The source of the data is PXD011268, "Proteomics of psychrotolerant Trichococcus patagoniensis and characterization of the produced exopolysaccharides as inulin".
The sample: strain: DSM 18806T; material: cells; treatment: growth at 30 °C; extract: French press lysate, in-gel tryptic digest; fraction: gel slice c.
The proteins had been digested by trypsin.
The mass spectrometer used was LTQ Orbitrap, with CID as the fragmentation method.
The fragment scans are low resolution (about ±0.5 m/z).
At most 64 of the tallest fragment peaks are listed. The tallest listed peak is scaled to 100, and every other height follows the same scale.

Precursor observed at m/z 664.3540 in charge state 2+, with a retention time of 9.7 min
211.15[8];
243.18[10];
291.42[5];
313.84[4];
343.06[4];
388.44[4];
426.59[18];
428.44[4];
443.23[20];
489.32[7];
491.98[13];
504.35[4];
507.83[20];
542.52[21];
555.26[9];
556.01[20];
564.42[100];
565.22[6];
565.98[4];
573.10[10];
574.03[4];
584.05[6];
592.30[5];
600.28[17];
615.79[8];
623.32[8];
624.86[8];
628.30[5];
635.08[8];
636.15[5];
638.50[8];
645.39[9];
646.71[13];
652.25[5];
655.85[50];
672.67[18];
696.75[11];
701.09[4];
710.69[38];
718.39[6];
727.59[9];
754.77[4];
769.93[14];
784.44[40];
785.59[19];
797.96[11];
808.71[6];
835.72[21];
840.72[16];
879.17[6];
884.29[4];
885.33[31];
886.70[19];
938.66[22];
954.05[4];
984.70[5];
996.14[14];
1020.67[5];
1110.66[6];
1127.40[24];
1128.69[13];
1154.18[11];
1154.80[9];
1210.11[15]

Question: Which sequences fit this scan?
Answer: TVLETGATKHDR (confidence 99%)

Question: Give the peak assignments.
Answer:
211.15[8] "unassigned";
243.18[10] "unassigned";
291.42[5] "unassigned";
313.84[4] "unassigned";
343.06[4] "unassigned";
388.44[4] "unassigned";
426.59[18] "unassigned";
428.44[4] "unassigned";
443.23[20] "b4";
489.32[7] "unassigned";
491.98[13] "unassigned";
504.35[4] "unassigned";
507.83[20] "y9^2";
542.52[21] "unassigned";
555.26[9] "y4";
556.01[20] "unassigned";
564.42[100] "y10^2";
565.22[6] "unassigned";
565.98[4] "unassigned";
573.10[10] "unassigned";
574.03[4] "unassigned";
584.05[6] "unassigned";
592.30[5] "unassigned";
600.28[17] "unassigned";
615.79[8] "unassigned";
623.32[8] "unassigned";
624.86[8] "unassigned";
628.30[5] "unassigned";
635.08[8] "unassigned";
636.15[5] "unassigned";
638.50[8] "unassigned";
645.39[9] "unassigned";
646.71[13] "unassigned";
652.25[5] "unassigned";
655.85[50] "unassigned";
672.67[18] "unassigned";
696.75[11] "unassigned";
701.09[4] "unassigned";
710.69[38] "unassigned";
718.39[6] "unassigned";
727.59[9] "unassigned";
754.77[4] "unassigned";
769.93[14] "unassigned";
784.44[40] "y7";
785.59[19] "y7 isotope";
797.96[11] "unassigned";
808.71[6] "unassigned";
835.72[21] "unassigned";
840.72[16] "unassigned";
879.17[6] "unassigned";
884.29[4] "b9-NH3";
885.33[31] "y8";
886.70[19] "unassigned";
938.66[22] "unassigned";
954.05[4] "unassigned";
984.70[5] "unassigned";
996.14[14] "unassigned";
1020.67[5] "b10-H2O";
1110.66[6] "unassigned";
1127.40[24] "y10";
1128.69[13] "unassigned";
1154.18[11] "unassigned";
1154.80[9] "unassigned";
1210.11[15] "unassigned"

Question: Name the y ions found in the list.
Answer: y4, y7, y8, y9 and y10.

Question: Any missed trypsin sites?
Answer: Yes; the enzyme missed 1, after K9.

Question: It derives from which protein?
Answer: Thymidylate synthase (thyA, A0A2T5IKT4), residues 11 to 22.